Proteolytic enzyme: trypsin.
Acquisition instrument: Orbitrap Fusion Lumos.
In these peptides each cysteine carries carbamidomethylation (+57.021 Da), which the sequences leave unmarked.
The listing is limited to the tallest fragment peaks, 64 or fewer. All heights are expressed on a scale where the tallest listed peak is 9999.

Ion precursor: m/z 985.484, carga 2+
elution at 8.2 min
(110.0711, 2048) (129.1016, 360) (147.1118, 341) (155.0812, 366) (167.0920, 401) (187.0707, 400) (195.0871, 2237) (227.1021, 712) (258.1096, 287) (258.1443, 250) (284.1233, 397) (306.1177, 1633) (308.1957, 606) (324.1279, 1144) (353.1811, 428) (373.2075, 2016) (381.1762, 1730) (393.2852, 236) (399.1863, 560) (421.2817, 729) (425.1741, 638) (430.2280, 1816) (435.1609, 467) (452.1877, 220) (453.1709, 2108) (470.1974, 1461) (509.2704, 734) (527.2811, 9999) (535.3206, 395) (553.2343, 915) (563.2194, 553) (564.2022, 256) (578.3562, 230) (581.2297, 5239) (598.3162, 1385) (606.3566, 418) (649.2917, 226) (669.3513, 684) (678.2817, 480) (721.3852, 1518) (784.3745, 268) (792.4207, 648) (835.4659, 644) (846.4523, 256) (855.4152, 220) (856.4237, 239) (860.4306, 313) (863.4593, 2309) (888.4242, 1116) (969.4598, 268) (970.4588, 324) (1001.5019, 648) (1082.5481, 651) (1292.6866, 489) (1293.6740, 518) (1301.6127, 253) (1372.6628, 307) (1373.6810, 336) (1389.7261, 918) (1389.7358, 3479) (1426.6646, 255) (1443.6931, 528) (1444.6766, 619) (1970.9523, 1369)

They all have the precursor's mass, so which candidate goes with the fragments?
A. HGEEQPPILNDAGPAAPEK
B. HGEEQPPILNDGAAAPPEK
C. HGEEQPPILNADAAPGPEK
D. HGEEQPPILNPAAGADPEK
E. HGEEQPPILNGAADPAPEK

C fits best. Per candidate, the matched b and y ions number 17 for A, 15 for B, 22 for C, 15 for D and 15 for E.

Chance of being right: 99%
Ions assigned:
H immonium 110.0711
y1-H2O 129.1016
y1 147.1118
int. PG 155.0812
a2 167.0920
int. GE 187.0707
b2 195.0871
int. PE 227.1021
int. EQ 258.1096
y2-H2O 258.1443
int. GPE 284.1233
b3-H2O 306.1177
int. PPI 308.1957
b3 324.1279
y3 373.2075
int. PGPE 381.1762
int. PPIL 421.2817
a4 425.1741
y4 430.2280
b4-H2O 435.1609
b4 453.1709
y5-H2O 509.2704
y5 527.2811
int. PPILN 535.3206
a5 553.2343
b5-H2O 563.2194
b5-NH3 564.2022
b5 581.2297
y6 598.3162
int. PPILNA 606.3566
y7 669.3513
b6 678.2817
y8 784.3745
y9 855.4152
y9 isotope 856.4237
b8 888.4242
y10 969.4598
y10 isotope 970.4588
b9 1001.5019
y11 1082.5481
y13 1292.6866
b12 1301.6127
b13 1372.6628
y14 1389.7358
b14-NH3 1426.6646
b14 1443.6931